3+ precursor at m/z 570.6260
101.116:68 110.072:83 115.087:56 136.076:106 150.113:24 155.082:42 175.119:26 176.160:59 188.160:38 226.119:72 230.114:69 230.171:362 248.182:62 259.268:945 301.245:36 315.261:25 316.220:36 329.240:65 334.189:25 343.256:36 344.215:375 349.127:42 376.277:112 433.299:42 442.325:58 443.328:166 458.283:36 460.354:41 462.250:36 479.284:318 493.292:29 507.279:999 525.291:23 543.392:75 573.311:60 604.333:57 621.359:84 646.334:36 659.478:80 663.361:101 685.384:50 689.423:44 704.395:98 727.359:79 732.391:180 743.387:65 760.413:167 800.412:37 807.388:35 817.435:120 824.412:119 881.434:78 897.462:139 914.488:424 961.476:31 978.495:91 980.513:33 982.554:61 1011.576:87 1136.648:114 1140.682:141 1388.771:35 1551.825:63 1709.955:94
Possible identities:
- [TMT6plex]-NYPQPGPPRPM[Oxidation]PN (almost certain)
Modified residues: a TMT 6/10/11-plex tag on the N-terminus and oxidation on M11
Theoretical neutral mass: 1708.8558 Da
Precursor error: +0.2 ppm
Cleavages seen: 8 of 12
Species: Bacillus subtilis
Precursor neutral mass: 1708.856 Da
Order not shown by the fragments: P8-M11, P12-N13
Peak identities:
230.114  y2+
727.359  y6+
824.412  y7+
881.434  y8+
978.495  y9+
344.215  b1+
507.279  b2+
604.333  b3+
732.391  b4+
663.361  y6-CH4SO+
760.413  y7-CH4SO+
807.388  y7-NH3+
817.435  y8-CH4SO+
914.488  y9-CH4SO+
316.220  a1+
479.284  a2+
704.395  a4+
136.076  Y immonium
230.171  tag ion

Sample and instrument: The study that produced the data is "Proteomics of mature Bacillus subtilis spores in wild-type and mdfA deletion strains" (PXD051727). Species of origin: Bacillus subtilis PY79. Conditions of this sample: strain: PY79; material: mature spores; extract: high pH reversed-phase peptide fraction; fraction: 3. Proteins were proteolysed with trypsin. Recorded on Orbitrap Fusion.